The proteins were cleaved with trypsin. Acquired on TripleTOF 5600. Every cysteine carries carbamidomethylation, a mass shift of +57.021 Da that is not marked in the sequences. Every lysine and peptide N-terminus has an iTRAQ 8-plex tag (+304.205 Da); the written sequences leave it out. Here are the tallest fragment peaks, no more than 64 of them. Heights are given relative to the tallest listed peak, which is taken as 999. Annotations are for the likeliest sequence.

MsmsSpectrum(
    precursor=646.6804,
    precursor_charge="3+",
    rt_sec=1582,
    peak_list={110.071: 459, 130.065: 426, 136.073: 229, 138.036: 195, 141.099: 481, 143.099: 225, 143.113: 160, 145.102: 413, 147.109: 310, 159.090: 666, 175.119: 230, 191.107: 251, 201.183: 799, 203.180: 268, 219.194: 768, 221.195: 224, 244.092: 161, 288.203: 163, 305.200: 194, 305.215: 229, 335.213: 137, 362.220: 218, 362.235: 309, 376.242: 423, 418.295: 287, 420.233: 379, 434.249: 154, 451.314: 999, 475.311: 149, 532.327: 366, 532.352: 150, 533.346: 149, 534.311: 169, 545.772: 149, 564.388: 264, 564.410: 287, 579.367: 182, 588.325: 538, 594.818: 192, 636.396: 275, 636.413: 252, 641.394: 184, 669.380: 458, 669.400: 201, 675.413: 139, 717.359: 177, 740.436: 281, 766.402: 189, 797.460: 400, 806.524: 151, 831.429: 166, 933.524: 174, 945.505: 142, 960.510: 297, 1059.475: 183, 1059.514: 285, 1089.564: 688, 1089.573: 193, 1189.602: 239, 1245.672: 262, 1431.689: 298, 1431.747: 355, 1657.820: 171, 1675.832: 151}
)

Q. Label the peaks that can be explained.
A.
451.314,y1 +K
564.410,y2 +I
362.235,b1 +G
588.325,b3 +PE
831.429,b5 +WG
1059.514,b8 +GGN
159.090,W immonium

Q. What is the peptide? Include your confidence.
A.
1. GPEWGGGNWEIK 0.99
Apparently also in the isolation window: AVGHAGYEVGADVSGVVAGGAK (4+, m/z 645.60): y4 636.396, b4 669.400, b5 740.436, b6 797.460, b8 1089.564